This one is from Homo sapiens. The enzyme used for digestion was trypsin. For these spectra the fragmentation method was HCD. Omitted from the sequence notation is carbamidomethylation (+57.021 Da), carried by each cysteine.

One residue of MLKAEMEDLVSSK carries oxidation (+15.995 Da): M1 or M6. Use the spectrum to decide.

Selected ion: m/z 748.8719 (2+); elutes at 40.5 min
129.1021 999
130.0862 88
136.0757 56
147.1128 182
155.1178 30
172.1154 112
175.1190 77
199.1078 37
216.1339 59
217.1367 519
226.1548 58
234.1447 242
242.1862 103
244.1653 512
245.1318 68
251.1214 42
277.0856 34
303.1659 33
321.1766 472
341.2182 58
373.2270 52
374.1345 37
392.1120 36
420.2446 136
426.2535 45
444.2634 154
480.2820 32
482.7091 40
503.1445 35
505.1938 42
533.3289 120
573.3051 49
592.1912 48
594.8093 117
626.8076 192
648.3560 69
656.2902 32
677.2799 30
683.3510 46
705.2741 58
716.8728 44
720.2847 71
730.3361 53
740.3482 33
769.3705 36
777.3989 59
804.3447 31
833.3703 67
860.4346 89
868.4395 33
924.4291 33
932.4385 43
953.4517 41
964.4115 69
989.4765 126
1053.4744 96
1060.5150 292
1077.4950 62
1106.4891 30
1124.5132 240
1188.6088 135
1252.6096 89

So it is M6: MLKAEM(ox)EDLVSSK. b4 at 444.2634, y11²⁺ at 626.8076 and y10 at 1124.5132 can be explained by M6 but not by M1.

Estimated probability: 99%
Peak annotations:
ion	m/z
y1-H2O	129.1021
y1-NH3	130.0862
y1	147.1128
y2-H2O	216.1339
a2	217.1367
y2	234.1447
internal-LK	242.1862
b2	245.1318
internal-EM(ox)	277.0856
y3-H2O	303.1659
y3	321.1766
b3	373.2270
internal-M(ox)ED	392.1120
y4	420.2446
b4-H2O	426.2535
b4	444.2634
b8²⁺	482.7091
internal-M(ox)EDL	505.1938
y5	533.3289
b5	573.3051
y11-CH4SO²⁺	594.8093
y11²⁺	626.8076
y6	648.3560
y12²⁺	683.3510
p-CH4SO²⁺	716.8728
y7	777.3989
y8-CH4SO	860.4346
y8	924.4291
b8	964.4115
y9-CH4SO	989.4765
y9	1053.4744
y10-CH4SO	1060.5150
b9	1077.4950
y10	1124.5132
y11-CH4SO	1188.6088
y11	1252.6096